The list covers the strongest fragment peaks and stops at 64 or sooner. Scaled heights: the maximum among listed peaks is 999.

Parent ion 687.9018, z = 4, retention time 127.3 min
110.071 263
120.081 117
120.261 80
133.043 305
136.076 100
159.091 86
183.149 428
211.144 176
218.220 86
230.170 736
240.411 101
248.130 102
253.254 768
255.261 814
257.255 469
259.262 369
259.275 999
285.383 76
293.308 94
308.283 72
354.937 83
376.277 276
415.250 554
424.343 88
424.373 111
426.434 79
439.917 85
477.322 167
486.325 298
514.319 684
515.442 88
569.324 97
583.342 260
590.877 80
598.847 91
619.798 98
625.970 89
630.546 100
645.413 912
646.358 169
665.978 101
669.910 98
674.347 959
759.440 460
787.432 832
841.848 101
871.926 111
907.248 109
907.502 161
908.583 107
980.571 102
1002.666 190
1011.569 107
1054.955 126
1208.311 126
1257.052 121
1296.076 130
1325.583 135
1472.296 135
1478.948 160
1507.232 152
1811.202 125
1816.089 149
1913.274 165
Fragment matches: 376.277 [y1 +K(+229.16)] | 477.322 [y2 +T] | 645.413 [y4 +PA] | 1002.666 [y5 +K(+229.16)] | 415.250 [b2 +(+229.16)-GQ] | 514.319 [b3 +V] | 674.347 [b4 +C(+57.02)] | 787.432 [b5 +L] | 486.325 [a3] | 646.358 [a4] | 759.440 [a5] | 907.502 [int PEHWK(+229.16)] | 110.071 [immonium H] | 133.043 [immonium C(cam)] | 159.091 [immonium W] | 230.170 [tag ion]
Best match: (+229.16)-GQVC(+57.02)LPIISPEHWK(+229.16)PATK(+229.16)
Certainty: 90%
Runners-up: -
Molecular formula: C118[13C]12H209N28[15N]3O31S
Monoisotopic mass: 2747.5765 Da
Error: +0.6 ppm
Cleavages seen: 8 of 17
From protein: E2 ubiquitin-conjugating enzyme (MGAL_10B004795, A0A8B6HL49)
Position in protein: 83-100
Taxon: Mytilus galloprovincialis
Stretches of unproven order: G1-Q2, P6-W13, P15-A16

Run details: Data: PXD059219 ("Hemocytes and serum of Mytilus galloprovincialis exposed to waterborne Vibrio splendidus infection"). The sample was sourced from Mytilus galloprovincialis. The sample: run type: fraction series; material: hemocytes; tmt mix: 5 control and 5 Vibrio splendidus infected pools; fraction: high pH fraction 8. The proteins were cleaved with trypsin. Acquisition instrument: LTQ Orbitrap Elite.